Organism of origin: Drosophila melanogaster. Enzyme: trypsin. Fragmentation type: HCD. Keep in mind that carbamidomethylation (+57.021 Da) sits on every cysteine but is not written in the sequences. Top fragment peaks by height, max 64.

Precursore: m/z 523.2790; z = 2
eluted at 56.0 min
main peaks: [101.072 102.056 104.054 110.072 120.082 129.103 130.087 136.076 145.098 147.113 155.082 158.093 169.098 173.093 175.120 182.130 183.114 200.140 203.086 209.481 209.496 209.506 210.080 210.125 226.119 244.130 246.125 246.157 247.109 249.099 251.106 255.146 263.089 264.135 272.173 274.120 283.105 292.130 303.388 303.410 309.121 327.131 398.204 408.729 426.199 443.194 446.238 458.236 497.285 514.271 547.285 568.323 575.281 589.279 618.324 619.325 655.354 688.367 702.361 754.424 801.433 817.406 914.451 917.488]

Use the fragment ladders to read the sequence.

The precursor at m/z 523.2790, charge 2+, has a neutral mass of 1044.543 Da.

y ladder (C-terminus first), start = water + proton (19.018):
y1 175.120: +156.102 = R
y2 272.173: +97.053 = P
y4 497.285: +225.112 = a gap that may be P + Q (this step gives no order)
y5 568.323: +71.038 = A
y6 655.354: +87.031 = S
y7 754.424: +99.070 = V
y8 917.488: +163.064 = Y
Difference between MH+ and the last y ion: 128.06 = Q

Together the steps give QYVSA(225.112 Da)PR, with each open stretch written as its mass.

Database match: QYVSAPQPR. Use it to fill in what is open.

PQ accounts for the 225.112 gap (calc. 225.111).
Total: 1044.535 Da calculated, 1044.543 Da from the precursor.

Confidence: 99%
Labelled peaks: {"101.07": "a1", "136.08": "Imm-Y", "158.09": "y1-NH3", "175.12": "y1", "255.15": "y2-NH3", "264.14": "a2", "272.17": "y2", "274.12": "b2-H2O", "292.13": "b2", "497.29": "y4", "514.27": "precursor-H2O^2", "568.32": "y5", "655.35": "y6", "754.42": "y7", "917.49": "y8"}